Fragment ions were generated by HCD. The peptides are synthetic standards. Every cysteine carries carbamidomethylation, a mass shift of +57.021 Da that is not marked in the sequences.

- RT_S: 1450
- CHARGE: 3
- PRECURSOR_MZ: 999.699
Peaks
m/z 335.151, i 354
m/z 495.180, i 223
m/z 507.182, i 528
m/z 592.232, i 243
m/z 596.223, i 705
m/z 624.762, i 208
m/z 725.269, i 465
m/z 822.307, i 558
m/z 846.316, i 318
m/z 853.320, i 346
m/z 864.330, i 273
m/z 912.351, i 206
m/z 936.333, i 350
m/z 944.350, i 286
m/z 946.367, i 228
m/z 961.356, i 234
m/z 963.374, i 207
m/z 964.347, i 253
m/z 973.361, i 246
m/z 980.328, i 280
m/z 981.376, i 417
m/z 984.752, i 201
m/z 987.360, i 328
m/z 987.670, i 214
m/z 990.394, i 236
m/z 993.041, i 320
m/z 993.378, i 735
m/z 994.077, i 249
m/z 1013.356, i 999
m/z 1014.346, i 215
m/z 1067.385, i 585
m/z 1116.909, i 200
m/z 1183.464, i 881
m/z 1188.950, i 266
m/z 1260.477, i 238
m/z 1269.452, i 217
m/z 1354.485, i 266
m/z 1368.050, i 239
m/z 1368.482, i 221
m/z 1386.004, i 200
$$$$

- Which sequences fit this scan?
  - VNSCCGSVCSDQGCDQGLCQETCCR, probability 0.99

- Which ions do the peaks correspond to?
  y2 = 335.151, y3 = 495.180, y7++ = 507.182, y9++ = 592.232, y4 = 596.223, y5 = 725.269, y13++ = 822.307, b8-H2O = 846.316, y6 = 853.320, b8 = 864.330, y16++ = 987.360, y7 = 1013.356, y17++ = 1067.385, y18++ = 1116.909, y9 = 1183.464, y20++ = 1188.950, b12 = 1354.485

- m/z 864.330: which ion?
  The signal at m/z 864.330 corresponds to b8, namely the first 8 residues (VNSCCGSV), charge 1+.

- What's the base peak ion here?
  mz=1013.356; ion=y7; description=the last 7 residues (CQETCCR), charge 1+